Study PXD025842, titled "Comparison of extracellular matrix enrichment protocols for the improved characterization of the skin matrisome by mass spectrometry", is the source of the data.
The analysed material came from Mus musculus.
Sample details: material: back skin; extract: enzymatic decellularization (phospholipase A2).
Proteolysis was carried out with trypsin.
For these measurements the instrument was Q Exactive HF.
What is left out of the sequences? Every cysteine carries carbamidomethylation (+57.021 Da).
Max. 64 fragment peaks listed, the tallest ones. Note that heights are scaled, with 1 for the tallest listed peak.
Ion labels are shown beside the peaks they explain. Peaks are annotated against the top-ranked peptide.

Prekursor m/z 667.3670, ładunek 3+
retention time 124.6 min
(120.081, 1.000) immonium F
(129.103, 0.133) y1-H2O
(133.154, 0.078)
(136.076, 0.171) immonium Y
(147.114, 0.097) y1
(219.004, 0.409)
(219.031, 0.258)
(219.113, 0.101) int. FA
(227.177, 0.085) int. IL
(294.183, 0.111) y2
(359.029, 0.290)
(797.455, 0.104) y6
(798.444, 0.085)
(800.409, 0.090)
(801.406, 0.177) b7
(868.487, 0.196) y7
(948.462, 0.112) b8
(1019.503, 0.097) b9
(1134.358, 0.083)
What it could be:
1. KLDQ[+0.9840]DTVFALANYILFK, 80%
2. none of these, 20%
Neutral mass: 1999.079 Da